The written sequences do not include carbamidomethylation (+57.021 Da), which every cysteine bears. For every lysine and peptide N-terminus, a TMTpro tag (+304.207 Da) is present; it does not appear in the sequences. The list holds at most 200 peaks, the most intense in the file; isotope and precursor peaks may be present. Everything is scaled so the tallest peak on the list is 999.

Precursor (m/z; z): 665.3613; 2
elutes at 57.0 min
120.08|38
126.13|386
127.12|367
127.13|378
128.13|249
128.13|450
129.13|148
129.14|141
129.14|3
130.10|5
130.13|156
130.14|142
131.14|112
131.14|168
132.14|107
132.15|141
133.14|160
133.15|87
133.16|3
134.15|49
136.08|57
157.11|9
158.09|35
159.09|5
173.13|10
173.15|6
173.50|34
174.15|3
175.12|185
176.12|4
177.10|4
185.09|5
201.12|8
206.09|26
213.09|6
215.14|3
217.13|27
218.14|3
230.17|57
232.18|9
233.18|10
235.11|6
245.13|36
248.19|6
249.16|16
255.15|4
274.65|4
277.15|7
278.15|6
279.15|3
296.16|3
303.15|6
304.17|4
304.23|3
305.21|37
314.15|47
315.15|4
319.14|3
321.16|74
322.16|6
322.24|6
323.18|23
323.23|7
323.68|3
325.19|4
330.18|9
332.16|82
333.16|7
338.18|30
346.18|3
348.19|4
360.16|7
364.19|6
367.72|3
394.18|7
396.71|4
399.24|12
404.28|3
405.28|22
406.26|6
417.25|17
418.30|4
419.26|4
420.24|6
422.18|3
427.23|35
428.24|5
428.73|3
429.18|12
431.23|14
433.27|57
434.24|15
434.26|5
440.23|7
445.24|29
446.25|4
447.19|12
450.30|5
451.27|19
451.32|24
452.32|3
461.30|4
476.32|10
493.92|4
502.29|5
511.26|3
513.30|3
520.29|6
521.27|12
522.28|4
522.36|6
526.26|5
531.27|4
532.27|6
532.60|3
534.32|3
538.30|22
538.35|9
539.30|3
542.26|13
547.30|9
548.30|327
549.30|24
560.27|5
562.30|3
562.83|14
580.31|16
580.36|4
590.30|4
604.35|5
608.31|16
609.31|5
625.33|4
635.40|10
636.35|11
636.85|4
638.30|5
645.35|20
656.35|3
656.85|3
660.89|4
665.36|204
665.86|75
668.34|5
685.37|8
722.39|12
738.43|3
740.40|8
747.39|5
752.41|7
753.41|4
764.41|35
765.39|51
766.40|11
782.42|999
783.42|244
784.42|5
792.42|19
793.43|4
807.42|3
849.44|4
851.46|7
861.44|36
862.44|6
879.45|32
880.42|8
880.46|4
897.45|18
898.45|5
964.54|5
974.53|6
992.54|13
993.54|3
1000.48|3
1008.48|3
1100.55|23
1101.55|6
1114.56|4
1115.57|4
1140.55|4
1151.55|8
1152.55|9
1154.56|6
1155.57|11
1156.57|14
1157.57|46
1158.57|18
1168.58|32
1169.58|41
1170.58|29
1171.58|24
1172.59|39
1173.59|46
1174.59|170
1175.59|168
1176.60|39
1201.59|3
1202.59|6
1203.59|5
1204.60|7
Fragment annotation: 175.12 [y1 +R]; 338.18 [y2 +Y]; 451.27 [y3 +L]; 685.37 [y5 +SF]; 782.42 [y6 +P]; 897.45 [y7 +D]; 433.27 [b1 +Q]; 548.30 [b2 +D]; 645.35 [b3 +P]; 879.45 [b5 +SF]; 992.54 [b6 +L]; 157.11 [y1-H2O]; 158.09 [y1-NH3]; 321.16 [y2-NH3]; 434.24 [y3-NH3]; 668.34 [y5-NH3]; 764.41 [y6-H2O]; 765.39 [y6-NH3]; 880.42 [y7-NH3]; 531.27 [b2-NH3]; 861.44 [b5-H2O]; 974.53 [b6-H2O]; 405.28 [a1]; 851.46 [a5]; 964.54 [a6]; 656.35 [parent-H2O 2+]; 656.85 [parent-NH3 2+]; 665.36 [parent 2+]; 185.09 [PS internal]; 213.09 [DP internal]; 235.11 [SF internal]; 249.16 [LY-CO internal]; 277.15 [LY internal]; 314.15 [PSF-H2O internal]; 330.18 [SFL-H2O internal]; 332.16 [PSF internal]; 348.19 [SFL internal]; 445.24 [PSFL internal]; 447.19 [DPSF internal]; 511.26 [SFLY internal]; 608.31 [PSFLY internal]; 120.08 [F immonium]; 136.08 [Y immonium]; 305.21 [whole tag]; 126.13 [tag reporter]; 127.12 [tag reporter]; 127.13 [tag reporter]; 128.13 [tag reporter]; 128.13 [tag reporter]; 129.13 [tag reporter]; 129.14 [tag reporter]; 129.14 [tag reporter]; 130.13 [tag reporter]; 130.14 [tag reporter]; 131.14 [tag reporter]; 131.14 [tag reporter]; 132.14 [tag reporter]; 132.15 [tag reporter]; 133.14 [tag reporter]; 133.15 [tag reporter]; 133.16 [tag reporter]; 134.15 [tag reporter]; 176.12 [y1 13C]; 315.15 [PSF-H2O internal 13C]; 322.16 [y2-NH3 13C]; 333.16 [PSF internal 13C]; 446.25 [PSFL internal 13C]; 549.30 [b2 13C]; 609.31 [PSFLY internal 13C]; 665.86 [parent 2+ 13C]; 766.40 [y6-NH3 13C]; 783.42 [y6 13C]; 784.42 [y6 13C2]; 862.44 [b5-H2O 13C]; 880.46 [b5 13C]; 898.45 [y7 13C]; 993.54 [b6 13C]
Assignment: QDPSFLYR (fairly confident, 85%); QDPFSLYR (doubtful, 10%)
The peaks leave doubt about the order of one residue pair.
Modified residues: only the fixed ones
Calculated monoisotopic mass: 1328.7049 Da
Explained intensity: 80%
Bonds covered: 6 of 7
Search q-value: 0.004
Residues whose order the peaks leave open: S4-F5

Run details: This sample is of Rattus norvegicus origin. Conditions of this sample: material: whole brain. Digested with trypsin. How were the spectra acquired? On Orbitrap Fusion, using HCD.